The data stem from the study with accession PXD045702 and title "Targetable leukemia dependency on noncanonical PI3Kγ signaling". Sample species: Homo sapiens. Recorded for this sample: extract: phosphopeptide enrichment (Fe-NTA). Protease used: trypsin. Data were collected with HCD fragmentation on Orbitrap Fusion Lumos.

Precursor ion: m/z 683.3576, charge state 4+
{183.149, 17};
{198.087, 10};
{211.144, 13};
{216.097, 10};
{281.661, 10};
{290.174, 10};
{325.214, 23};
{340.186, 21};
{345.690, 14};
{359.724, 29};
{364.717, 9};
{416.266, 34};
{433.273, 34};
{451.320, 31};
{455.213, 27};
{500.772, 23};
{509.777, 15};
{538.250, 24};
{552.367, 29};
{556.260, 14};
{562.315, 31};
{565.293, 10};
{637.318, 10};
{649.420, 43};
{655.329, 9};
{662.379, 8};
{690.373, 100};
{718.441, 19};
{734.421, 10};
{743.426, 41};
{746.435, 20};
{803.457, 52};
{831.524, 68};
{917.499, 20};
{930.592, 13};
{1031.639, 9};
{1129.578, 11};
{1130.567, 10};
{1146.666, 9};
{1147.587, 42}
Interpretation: [TMTpro]-QEQINTEPLEDTVLS[Phospho]PTK[TMTpro]
Est. probability: 99%
Modifications: a TMTpro tag on the N-terminus, phosphorylation on S15 and a TMTpro tag on K18
Chemical formula: C103[13C]14H195N24[15N]4O43P
Calculated mass: 2729.4022 Da
Share of listed intensity explained: 83%
Bond coverage: 9 of 17
Observed mass: 2729.401 Da
Residues the ladder does not order: T6-E7, P8-S15
Fragment assignments:
| m/z | ion |
|---|---|
| 183.149 | int(PL-CO) |
| 198.087 | int(NT-H2O) |
| 211.144 | int(PL) |
| 216.097 | int(NT) |
| 325.214 | y3²⁺ |
| 340.186 | int(EPL) |
| 359.724 | y4-H3PO4²⁺ |
| 416.266 | y5-H3PO4²⁺ |
| 433.273 | b1 |
| 451.320 | y1 |
| 455.213 | int(PLED) |
| 552.367 | y2 |
| 556.260 | int(PLEDT) |
| 562.315 | b2 |
| 649.420 | y3 |
| 655.329 | int(PLEDTV) |
| 662.379 | a3 |
| 690.373 | b3 |
| 718.441 | y4-H3PO4 |
| 743.426 | y11-H3PO4²⁺ |
| 803.457 | b4 |
| 831.524 | y5-H3PO4 |
| 917.499 | b5 |
| 930.592 | y6-H3PO4 |
| 1031.639 | y7-H3PO4 |
| 1129.578 | b7-H2O |
| 1130.567 | b7-NH3 |
| 1146.666 | y8-H3PO4 |
| 1147.587 | b7 |